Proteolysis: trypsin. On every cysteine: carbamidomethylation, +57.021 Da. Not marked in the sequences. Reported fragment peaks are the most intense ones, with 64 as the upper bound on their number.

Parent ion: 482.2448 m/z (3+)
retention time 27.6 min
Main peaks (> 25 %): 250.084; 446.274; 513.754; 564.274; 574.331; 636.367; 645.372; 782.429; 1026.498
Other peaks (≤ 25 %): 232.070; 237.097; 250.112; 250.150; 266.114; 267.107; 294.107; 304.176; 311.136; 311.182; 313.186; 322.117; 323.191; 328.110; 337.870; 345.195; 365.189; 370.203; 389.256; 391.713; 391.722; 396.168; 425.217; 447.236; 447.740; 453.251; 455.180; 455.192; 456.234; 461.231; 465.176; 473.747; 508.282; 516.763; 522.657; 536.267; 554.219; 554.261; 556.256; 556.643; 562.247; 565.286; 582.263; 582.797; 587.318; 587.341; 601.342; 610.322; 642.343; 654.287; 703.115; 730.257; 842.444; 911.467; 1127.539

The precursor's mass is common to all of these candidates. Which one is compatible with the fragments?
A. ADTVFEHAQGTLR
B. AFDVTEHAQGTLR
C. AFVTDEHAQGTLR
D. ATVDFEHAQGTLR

Best fit: C

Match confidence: 0.99
Marked peaks: 267.107 = EH internal | 323.191 = y6 2+ | 389.256 = y3 | 391.713 = y7 2+ | 446.274 = y4 | 447.236 = y8-H2O 2+ | 447.740 = y8-H2O 2+ M+1 | 456.234 = y8 2+ | 513.754 = y9 2+ | 564.274 = y10 2+ | 574.331 = y5 | 645.372 = y6 | 782.429 = y7 | 911.467 = y8 | 1026.498 = y9 | 1127.539 = y10